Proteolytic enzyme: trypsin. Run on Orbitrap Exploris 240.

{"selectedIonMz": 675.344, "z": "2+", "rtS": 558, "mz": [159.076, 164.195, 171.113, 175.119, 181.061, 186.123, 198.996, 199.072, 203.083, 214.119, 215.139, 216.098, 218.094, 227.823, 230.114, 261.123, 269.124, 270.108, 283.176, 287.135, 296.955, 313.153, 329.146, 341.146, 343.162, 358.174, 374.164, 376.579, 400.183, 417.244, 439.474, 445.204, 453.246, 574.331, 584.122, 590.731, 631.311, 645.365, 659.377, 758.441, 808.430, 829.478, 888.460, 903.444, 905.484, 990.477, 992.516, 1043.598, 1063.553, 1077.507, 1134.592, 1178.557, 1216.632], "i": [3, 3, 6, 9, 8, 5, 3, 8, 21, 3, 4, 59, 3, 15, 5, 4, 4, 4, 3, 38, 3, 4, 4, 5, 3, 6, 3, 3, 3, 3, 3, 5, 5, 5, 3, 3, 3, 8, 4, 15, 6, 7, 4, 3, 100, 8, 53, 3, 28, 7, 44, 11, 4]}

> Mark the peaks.
175.119 y(1)+ +R
574.331 y(5)+
645.365 y(6)+ +A
808.430 y(7)+ +Y
905.484 y(8)+ +P
453.246 y(8)++
992.516 y(9)+ +S
1063.553 y(10)+ +A
1134.592 y(11)+ +A
216.098 b(2)+ +SQ
287.135 b(3)+ +A
358.174 b(4)+ +A
445.204 b(5)+ +S
888.460 y(8)-NH3+
199.072 b(2)-NH3+
269.124 b(3)-H2O+
270.108 b(3)-NH3+
341.146 b(4)-NH3+
159.076 int AS
215.139 int LT
230.114 int AAS
261.123 int PY

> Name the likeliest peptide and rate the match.
SQAASPYANALTR
Assignment confidence: 99%

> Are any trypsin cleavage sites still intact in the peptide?
It has none.

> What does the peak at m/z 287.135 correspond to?
m/z: 287.135 | Ion: b(3)+ | Description: the first 3 residues (SQA), charge 1+

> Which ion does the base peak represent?
Assignment for m/z 905.484: y(8)+, i.e. the last 8 residues (PYANALTR), charge 1+.